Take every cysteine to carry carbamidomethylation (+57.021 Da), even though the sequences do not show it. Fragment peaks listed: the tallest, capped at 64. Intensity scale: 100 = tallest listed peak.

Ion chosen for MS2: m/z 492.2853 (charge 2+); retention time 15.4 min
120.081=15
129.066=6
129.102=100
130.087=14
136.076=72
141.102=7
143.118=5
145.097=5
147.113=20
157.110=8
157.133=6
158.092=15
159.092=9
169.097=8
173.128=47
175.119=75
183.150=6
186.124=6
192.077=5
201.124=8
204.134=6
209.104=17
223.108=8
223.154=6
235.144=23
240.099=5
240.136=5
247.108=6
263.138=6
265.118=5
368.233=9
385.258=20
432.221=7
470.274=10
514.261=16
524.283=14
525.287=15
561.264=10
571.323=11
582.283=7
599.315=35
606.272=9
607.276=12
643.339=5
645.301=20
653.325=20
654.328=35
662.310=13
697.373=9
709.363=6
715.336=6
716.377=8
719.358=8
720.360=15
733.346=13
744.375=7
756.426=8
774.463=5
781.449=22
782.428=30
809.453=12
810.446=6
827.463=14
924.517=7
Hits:
  RAIEEPLR (confidence 99%)
Elemental formula: C42H74N14O13; Monoisotopic mass: 982.5560 Da; Precursor error: +0.1 ppm; Explained intensity: 24%; Cleavages seen: 6 of 7; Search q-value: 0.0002; Observed mass: 982.556 Da; Residues the ladder does not order: P6-L7
Identified fragments: 175.119 y1; 599.315 b5; 385.258 y3; 158.092 y1-NH3; 827.463 y7; 809.453 b7; 571.323 a5; 470.274 b4; 368.233 y3-NH3; 756.426 y6; 157.110 y1-H2O; 582.283 b5-NH3; 643.339 y5

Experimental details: Protein digestion was performed with trypsin. Fragmentation: HCD; instrument: Q Exactive HF.